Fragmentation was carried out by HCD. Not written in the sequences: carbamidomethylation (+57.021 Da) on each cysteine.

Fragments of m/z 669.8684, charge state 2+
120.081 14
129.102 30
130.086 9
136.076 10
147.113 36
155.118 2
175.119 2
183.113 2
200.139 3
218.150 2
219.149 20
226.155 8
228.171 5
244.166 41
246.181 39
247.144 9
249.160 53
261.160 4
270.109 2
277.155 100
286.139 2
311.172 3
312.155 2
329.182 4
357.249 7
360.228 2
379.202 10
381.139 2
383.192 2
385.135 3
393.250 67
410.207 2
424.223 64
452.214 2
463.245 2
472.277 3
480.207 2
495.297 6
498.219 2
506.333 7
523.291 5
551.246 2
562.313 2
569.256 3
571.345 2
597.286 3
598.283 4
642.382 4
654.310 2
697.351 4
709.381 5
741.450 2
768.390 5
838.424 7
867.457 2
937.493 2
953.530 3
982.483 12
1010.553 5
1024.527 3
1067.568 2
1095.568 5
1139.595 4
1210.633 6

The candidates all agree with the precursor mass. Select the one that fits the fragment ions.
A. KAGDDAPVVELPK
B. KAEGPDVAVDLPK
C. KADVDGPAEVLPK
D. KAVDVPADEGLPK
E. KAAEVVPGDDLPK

Answer: B, KAEGPDVAVDLPK. Matched ions (b and y): 8 for A, 19 for B, 9 for C, 9 for D and 10 for E.

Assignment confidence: 99%
Ions assigned: 129.102 -> y1-H2O, 130.086 -> y1-NH3, 147.113 -> y1, 183.113 -> b2-NH3, 200.139 -> b2, 226.155 -> y2-H2O, 244.166 -> y2, 270.109 -> int GPD, 286.139 -> int DVA, 311.172 -> b3-H2O, 312.155 -> b3-NH3, 329.182 -> b3, 357.249 -> y3, 383.192 -> int PDVA, 472.277 -> y4, 571.345 -> y5, 597.286 -> int PDVAVD, 598.283 -> b6, 642.382 -> y6, 697.351 -> b7, 741.450 -> y7, 768.390 -> b8, 867.457 -> b9, 953.530 -> y9, 982.483 -> b10, 1010.553 -> y10, 1067.568 -> a11, 1095.568 -> b11, 1139.595 -> y11, 1210.633 -> y12